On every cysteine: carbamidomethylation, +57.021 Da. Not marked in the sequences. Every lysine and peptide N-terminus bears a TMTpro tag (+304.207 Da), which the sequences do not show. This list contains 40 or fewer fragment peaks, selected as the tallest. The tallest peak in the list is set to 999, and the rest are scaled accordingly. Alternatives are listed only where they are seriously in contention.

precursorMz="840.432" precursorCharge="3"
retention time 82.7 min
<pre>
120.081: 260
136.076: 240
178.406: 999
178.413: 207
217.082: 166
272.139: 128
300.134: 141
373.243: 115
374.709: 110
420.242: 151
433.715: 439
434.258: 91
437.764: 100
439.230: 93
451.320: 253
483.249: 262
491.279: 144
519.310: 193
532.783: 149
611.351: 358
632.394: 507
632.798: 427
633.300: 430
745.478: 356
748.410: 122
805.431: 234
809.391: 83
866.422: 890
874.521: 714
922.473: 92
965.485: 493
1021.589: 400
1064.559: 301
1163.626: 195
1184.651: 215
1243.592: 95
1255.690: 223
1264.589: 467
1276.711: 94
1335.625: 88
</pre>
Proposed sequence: DVLIEFYAPW[Oxidation]CGHCK [0.60] or DVLIEFYAP[Oxidation]WCGHCK [0.10]
Neutral mass: 2518.274 Da
Peak labels for the first candidate:
120.08 → imm. F
136.08 → imm. Y
272.14 → int(PW[Oxidation]-28)
300.13 → int(PW[Oxidation])
374.71 → y3^2
420.24 → b1
451.32 → y1
519.31 → b2
611.35 → y2
632.39 → b3
632.80 → y7^2
633.30 → y7^2 isotope
745.48 → b4
748.41 → y3
805.43 → y4
874.52 → b5
1021.59 → b6
1184.65 → b7
1255.69 → b8
1264.59 → y7
1335.63 → y8

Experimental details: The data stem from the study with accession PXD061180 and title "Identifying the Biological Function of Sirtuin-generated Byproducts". Derived from Homo sapiens. The digesting enzyme was trypsin. Instrument = Orbitrap Fusion Lumos; fragmentation = HCD.